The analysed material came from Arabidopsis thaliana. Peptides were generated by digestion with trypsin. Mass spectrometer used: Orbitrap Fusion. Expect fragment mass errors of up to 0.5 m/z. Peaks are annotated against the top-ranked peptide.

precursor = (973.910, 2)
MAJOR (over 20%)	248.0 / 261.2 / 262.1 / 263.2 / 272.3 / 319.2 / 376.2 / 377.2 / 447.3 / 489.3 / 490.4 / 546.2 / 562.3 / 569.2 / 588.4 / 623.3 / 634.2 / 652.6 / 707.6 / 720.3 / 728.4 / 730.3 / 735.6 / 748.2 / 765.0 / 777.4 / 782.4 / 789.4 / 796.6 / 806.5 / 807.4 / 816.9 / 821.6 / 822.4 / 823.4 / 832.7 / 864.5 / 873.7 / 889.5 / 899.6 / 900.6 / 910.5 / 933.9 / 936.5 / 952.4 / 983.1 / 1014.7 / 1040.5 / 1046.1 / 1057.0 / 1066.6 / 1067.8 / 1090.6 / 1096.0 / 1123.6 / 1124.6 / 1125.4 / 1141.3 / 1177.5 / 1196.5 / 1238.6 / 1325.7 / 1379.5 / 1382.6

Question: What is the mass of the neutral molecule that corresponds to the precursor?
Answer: By the relation M = (m/z − 1.00728) × 2, M is 1945.805 Da.

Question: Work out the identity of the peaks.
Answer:
ion	m/z
y2 +NK	261.2
y3 +D	376.2
y4 +L	489.3
y5 +V	588.4
y7 +SM	806.5
y9 +PY	1066.6
y10 +G	1123.6
y10²⁺	562.3
y11 +D	1238.6
y12 +S	1325.7
y13 +G	1382.6
y8-NH3	952.4
y4 iso1	490.4
y9 iso1	1067.8
y10 iso1	1124.6

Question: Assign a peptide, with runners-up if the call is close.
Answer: TSDM[Oxidation]NGSDGPYSMVLDNK, 0.99

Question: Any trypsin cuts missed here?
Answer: Missed cleavages: none.

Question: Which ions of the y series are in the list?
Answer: y2, y3, y4, y5, y7, y9, y10, y11, y12 and y13.

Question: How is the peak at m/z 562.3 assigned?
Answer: You are looking at y10²⁺ at m/z 562.3, which corresponds to the last 10 residues (GPYSMVLDNK), charge 2+.

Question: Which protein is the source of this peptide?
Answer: EP1-like glycoprotein 1 (At1g78820, Q9ZVA1), residues 187 to 204 (not unique: other genes encoding it, 2).